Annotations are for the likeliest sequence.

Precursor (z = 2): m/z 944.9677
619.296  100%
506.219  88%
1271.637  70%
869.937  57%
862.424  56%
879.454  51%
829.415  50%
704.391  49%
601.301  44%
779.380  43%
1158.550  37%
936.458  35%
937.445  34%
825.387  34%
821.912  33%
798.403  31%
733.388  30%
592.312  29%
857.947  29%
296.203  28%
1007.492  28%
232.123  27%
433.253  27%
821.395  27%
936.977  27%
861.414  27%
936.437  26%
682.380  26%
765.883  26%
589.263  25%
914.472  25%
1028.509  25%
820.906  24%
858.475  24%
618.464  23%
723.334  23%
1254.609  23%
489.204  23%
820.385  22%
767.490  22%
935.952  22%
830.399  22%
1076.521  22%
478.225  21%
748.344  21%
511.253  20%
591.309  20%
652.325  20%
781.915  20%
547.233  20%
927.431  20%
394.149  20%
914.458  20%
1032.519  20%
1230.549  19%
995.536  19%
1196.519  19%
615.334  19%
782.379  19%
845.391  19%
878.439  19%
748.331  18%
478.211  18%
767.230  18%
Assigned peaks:
| m/z | ion |
|---|---|
| 478.225 | a4 |
| 489.204 | b4-NH3 |
| 506.219 | b4 |
| 591.309 | a5 |
| 601.301 | b5-H2O |
| 619.296 | b5 |
| 682.380 | y6 |
| 820.906 | b14-NH3²⁺ |
| 829.415 | b14²⁺ |
| 861.414 | b7 |
| 869.937 | b15-H2O²⁺ |
| 914.472 | y8 |
| 935.952 | prec-H2O²⁺ |
| 936.458 | prec-NH3²⁺ |
| 1028.509 | y9 |
| 1076.521 | b9 |
Peptide matches:
#1 LNDYLIENTMHVLTVN: 80%
#2 other: 20%
Observed mass: 1887.921 Da

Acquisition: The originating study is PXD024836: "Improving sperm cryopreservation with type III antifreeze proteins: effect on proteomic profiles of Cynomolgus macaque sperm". Sample details: organism: Macaca fascicularis; material: sperm. Proteins were cut into peptides with trypsin. Note that the instrument was timsTOF Pro.